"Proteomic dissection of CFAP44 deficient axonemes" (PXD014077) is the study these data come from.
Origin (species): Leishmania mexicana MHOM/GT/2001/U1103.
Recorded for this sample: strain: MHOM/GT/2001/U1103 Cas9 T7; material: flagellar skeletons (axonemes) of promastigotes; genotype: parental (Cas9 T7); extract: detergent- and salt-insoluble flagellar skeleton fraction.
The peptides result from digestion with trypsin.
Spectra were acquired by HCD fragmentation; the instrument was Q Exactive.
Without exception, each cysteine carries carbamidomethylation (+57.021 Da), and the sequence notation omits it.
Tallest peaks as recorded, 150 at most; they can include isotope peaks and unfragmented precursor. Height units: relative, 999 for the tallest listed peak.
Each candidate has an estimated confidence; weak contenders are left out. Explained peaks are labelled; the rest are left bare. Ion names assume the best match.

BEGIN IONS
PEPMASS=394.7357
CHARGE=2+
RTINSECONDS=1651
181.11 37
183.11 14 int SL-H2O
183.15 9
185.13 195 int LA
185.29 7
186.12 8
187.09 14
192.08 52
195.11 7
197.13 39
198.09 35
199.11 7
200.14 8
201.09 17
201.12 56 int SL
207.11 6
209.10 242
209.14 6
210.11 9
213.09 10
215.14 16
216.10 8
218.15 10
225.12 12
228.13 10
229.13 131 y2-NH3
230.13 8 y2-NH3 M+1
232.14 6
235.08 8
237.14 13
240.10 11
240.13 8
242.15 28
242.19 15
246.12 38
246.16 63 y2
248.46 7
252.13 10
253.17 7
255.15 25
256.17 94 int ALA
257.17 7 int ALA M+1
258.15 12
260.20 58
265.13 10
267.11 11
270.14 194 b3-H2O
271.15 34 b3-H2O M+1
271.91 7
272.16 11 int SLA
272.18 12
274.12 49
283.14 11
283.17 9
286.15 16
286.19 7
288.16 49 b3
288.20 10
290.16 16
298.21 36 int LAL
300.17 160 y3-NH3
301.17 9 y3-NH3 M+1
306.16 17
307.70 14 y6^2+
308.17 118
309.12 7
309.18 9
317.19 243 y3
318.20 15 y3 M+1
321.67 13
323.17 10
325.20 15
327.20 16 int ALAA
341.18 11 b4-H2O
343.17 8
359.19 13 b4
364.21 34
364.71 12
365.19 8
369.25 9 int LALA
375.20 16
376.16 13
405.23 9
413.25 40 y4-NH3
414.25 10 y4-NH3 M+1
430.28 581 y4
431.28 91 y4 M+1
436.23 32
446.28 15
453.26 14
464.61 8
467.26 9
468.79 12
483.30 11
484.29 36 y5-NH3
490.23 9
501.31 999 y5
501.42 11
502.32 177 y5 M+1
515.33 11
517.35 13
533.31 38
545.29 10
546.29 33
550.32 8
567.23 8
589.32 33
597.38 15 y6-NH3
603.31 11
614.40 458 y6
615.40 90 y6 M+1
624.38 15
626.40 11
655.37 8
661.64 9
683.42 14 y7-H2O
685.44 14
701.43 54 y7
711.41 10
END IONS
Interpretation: SSLALAAR
Probability correct: 99%
Formula: C33H61N11O11
Precursor mass error: +2.1 ppm
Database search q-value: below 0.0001
Taxon: Leishmania mexicana
Observed mass: 787.457 Da
Residues the ladder does not order: A7-R8